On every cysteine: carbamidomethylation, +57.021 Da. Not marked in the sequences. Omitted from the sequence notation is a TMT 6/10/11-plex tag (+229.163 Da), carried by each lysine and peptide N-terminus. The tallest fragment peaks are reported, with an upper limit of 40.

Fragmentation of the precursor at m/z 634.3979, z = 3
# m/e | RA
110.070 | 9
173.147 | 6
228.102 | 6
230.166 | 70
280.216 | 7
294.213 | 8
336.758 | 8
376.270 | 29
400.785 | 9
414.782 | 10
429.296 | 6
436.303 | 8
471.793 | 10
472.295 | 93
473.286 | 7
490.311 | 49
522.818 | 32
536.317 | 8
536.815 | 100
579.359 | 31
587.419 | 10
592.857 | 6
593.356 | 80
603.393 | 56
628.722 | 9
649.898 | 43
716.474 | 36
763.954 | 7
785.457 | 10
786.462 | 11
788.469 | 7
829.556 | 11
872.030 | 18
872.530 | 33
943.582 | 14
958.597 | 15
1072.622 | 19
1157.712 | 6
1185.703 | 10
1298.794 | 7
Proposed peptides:
#1 KLQDELLLNK - 0.99
Molecular formula: C78[13C]12H156N17[15N]3O23
Theoretical neutral mass: 1900.1966 Da
Precursor error: -13.0 ppm
Matched intensity: 75%
Cleavages seen: 8 of 9
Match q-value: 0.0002
Protein: Liprin-alpha-3 (Ppfia3, P60469)
Precursor neutral mass: 1900.172 Da
What each peak is: y1 (376.270), y2 (490.311), y3 (603.393), y4 (716.474), y5 (829.556), y6 (958.597), b1 (587.419), b1²⁺ (294.213), b3²⁺ (414.782), b4 (943.582), b4²⁺ (472.295), b5 (1072.622), b5²⁺ (536.815), b6 (1185.703), b6²⁺ (593.356), b7 (1298.794), b7²⁺ (649.898), y2-NH3 (473.286), a6 (1157.712), p-NH3³⁺ (628.722), tag ion (230.166)

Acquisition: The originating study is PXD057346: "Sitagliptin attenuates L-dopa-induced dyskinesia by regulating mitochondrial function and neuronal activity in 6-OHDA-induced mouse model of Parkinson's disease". Species: Mus musculus. The peptides come from proteins digested with trypsin. Data were collected with HCD fragmentation on Orbitrap Exploris 240.